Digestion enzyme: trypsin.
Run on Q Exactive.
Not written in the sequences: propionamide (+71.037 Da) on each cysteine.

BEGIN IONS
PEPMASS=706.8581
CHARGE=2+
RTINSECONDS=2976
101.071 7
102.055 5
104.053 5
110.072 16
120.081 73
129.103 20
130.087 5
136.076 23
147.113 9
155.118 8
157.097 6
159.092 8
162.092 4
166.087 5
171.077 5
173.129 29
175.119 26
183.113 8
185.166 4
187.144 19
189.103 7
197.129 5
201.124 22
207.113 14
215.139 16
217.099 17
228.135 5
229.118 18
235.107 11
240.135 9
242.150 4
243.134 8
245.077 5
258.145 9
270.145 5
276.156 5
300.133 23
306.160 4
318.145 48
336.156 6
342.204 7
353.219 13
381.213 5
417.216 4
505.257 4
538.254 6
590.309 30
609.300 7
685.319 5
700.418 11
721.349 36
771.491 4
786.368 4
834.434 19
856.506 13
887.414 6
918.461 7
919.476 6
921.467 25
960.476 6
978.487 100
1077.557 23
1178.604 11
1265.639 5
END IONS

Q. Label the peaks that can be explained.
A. 978.487 [y(9)], 120.081 [immonium F], 318.145 [b(3)-H2O], 721.349 [y(6)], 590.309 [y(5)], 173.129 [internal-TV-CO], 175.119 [y(1)], 921.467 [y(8)], 1077.557 [y(10)], 201.124 [internal-TV], 129.103 [internal-VG-CO], 834.434 [y(7)], 217.099 [b(2)-H2O], 207.113 [a(2)], 235.107 [b(2)], 1178.604 [y(11)], 258.145 [internal-TVG], 240.135 [internal-TVG-H2O], 183.113 [internal-TV-H2O], 336.156 [b(3)], 157.097 [internal-VG], 960.476 [y(9)-H2O], 104.053 [immonium M], 1265.639 [y(12)], 228.135 [internal-NL], 306.160 [y(2)], 417.216 [b(4)-H2O]

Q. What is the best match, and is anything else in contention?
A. FSTVGSLMGNLMR (prob. 99%)

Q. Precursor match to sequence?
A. That is an error of +4.6 ppm, since the calculated m/z is 706.8549.

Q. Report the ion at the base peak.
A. The m/z 978.487 peak is y(9), meaning the last 9 residues (GSLMGNLMR), charge 1+.